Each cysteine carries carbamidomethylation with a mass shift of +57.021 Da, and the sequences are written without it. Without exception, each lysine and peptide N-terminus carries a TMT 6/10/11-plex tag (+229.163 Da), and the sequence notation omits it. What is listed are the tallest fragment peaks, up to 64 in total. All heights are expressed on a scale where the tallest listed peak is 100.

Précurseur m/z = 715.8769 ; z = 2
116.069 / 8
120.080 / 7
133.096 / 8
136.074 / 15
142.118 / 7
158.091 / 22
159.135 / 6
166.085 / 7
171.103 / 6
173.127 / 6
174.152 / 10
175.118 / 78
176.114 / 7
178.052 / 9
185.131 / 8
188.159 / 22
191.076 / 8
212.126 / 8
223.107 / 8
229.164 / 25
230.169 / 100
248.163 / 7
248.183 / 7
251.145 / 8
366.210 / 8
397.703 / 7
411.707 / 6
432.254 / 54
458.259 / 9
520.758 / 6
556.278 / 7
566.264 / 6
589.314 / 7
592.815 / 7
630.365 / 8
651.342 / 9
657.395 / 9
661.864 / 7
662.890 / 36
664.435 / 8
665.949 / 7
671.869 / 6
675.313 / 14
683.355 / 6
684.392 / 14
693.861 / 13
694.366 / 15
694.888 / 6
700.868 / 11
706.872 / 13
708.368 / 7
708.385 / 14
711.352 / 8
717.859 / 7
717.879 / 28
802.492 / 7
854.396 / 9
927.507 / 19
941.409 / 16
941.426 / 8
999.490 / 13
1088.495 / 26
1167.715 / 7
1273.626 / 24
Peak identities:
m/z 230.17: cleaved tag
m/z 175.12: y1
m/z 432.25: y4
m/z 1088.50: y10
m/z 158.09: y1-NH3
m/z 136.07: imm. Y
m/z 999.49: b7
m/z 706.87: parent-H2O++
m/z 854.40: y8
m/z 941.43: y9
m/z 120.08: imm. F
Peptide matches:
1) LFSGSYDGTVR: 99%
PTMs: only the fixed ones
Intensity explained: 39%
Bonds covered: 5 of 10
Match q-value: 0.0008
Observed mass: 1429.739 Da
Residues the ladder does not order: G4-D7, G8-V10

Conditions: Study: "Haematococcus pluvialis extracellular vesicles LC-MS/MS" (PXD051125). Recorded for this sample: organism: Haematococcus pluvialis; material: extracellular vesicles from culture medium; treatment: high light (350 µmol/m2/s) and sodium acetate (45 mM) stress; extract: exosome protein extraction kit, tryptic peptides; method: TMT labelling, HPLC fractionation, LC-MS/MS. Proteins were proteolysed with trypsin.